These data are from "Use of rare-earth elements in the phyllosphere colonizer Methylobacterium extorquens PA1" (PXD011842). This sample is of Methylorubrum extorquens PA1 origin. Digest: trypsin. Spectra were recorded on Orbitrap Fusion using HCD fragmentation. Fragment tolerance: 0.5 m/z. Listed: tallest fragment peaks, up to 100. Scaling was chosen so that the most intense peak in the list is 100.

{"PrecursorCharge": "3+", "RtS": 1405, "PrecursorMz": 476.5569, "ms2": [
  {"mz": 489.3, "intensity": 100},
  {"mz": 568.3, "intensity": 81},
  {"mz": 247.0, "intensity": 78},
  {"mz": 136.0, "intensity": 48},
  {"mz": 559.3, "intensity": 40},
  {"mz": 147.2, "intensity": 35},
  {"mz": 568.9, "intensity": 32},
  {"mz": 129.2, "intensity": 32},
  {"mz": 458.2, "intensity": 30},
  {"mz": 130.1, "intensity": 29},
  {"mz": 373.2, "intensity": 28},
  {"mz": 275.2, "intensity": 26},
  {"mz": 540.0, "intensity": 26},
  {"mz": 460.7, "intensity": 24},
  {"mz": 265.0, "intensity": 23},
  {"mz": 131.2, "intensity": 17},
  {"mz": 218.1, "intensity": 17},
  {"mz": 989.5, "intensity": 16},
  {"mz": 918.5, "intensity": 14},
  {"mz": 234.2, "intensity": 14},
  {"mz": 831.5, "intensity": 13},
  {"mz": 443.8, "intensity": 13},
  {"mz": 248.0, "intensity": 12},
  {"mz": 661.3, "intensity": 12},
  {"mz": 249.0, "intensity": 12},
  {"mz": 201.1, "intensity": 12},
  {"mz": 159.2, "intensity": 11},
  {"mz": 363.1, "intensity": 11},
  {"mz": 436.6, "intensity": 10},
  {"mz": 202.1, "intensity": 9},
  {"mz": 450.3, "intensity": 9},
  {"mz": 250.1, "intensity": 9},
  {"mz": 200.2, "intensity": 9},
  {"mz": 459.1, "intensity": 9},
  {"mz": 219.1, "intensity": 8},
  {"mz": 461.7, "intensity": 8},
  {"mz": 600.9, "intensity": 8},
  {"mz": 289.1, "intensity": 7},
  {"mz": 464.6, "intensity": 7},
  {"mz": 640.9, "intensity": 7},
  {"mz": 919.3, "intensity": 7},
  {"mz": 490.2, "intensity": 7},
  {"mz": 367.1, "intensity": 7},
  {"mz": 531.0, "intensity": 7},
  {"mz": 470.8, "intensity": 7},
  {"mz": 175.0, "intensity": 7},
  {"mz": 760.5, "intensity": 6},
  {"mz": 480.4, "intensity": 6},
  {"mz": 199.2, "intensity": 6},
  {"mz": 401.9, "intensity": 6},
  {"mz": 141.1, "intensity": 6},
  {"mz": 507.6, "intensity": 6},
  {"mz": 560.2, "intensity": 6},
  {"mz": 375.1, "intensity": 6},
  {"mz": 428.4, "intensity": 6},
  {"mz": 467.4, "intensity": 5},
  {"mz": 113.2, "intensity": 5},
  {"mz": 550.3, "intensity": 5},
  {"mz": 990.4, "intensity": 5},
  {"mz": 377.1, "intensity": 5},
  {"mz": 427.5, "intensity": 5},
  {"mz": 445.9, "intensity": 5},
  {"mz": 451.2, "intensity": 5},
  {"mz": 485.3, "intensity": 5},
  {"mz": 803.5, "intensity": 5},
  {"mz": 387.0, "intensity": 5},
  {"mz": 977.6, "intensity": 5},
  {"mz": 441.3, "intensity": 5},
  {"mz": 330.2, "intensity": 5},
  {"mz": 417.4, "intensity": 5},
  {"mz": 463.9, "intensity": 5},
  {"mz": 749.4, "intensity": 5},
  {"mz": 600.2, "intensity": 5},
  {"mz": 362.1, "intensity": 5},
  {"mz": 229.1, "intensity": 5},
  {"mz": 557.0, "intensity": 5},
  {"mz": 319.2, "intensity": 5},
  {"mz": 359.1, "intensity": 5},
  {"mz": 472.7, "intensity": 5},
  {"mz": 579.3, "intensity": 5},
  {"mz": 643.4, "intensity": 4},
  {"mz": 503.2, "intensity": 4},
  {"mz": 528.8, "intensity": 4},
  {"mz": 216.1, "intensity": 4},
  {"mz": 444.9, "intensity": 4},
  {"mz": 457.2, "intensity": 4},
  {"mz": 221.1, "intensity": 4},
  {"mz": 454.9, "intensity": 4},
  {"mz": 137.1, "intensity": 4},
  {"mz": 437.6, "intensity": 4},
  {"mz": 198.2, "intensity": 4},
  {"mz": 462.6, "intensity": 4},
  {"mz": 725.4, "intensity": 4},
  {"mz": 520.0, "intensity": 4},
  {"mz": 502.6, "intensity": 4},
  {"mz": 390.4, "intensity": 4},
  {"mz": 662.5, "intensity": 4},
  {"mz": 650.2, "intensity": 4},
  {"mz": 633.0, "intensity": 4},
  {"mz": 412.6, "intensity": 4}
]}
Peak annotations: y(1) +K (147.2), y(2) +A (218.1), y(8)++ (460.7), y(9) +G (977.6), y(9)++ (489.3), y(10)++ +T (540.0), y(11)++ +G (568.3), y(1)-H2O (129.2), y(2)-H2O (200.2), y(2)-NH3 (201.1), y(4)-NH3 (458.2), y(11)-H2O++ (559.3), b(2)-H2O (275.2), a(2) (265.0), immonium Y (136.0), immonium W (159.2), y(4)-NH3 isotope (459.1)
ID: EYGTGSSRDWAAK, 99%
Mass error: +0.8 ppm; Explained intensity: 44%; Bond coverage: 6 of 12; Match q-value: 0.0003; Measured neutral mass: 1426.649 Da